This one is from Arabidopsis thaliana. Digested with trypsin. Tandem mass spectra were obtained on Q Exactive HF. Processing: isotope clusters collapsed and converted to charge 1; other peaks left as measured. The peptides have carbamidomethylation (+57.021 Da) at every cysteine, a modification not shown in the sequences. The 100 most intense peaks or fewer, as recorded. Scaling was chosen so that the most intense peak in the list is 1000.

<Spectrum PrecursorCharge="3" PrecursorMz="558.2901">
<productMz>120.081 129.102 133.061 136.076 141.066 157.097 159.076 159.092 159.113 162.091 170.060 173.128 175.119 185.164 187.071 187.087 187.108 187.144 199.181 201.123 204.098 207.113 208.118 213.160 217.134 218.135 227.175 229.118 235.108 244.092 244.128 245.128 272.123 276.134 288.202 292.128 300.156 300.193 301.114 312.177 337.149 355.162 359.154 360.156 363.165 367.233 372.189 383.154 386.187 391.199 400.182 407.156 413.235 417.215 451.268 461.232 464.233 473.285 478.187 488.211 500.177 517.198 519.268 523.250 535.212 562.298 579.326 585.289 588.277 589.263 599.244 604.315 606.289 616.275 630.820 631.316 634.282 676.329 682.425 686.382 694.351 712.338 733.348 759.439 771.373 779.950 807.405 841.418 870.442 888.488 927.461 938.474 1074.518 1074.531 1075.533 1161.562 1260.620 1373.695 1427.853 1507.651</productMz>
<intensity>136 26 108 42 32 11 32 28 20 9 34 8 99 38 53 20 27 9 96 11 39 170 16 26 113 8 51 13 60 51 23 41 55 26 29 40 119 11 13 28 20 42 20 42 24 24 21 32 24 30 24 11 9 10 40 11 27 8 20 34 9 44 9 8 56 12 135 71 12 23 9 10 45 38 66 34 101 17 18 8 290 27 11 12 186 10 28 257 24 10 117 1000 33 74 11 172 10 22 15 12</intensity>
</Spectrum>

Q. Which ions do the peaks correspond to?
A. 175.12 (y1 +R) | 312.18 (y2 +H) | 585.29 (y4 +CI) | 771.37 (y5 +W) | 386.19 (y5++) | 870.44 (y6 +V) | 927.46 (y7 +G) | 464.23 (y7++) | 1074.53 (y8 +F) | 1161.56 (y9 +S) | 1260.62 (y10 +V) | 630.82 (y10++) | 1373.70 (y11 +I) | 187.07 (b2 +AD) | 300.16 (b3 +L) | 413.24 (b4 +I) | 159.08 (a2) | 292.13 (int. SFG) | 300.19 (int. IVS) | 391.20 (int. VSFG) | 120.08 (Imm-F) | 159.09 (Imm-W) | 631.32 (y10++ 13C) | 1075.53 (y8 13C)

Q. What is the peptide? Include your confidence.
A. ADLIVSFGVWCIHR - confident

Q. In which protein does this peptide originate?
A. Ethylene-insensitive protein 2 (EIN2, Q9S814), residues 1131 to 1144; number of other genes with the same peptide: 3.

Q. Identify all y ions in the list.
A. y1, y2, y4, y5, y6, y7, y8, y9, y10 and y11.

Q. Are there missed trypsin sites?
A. No missed sites.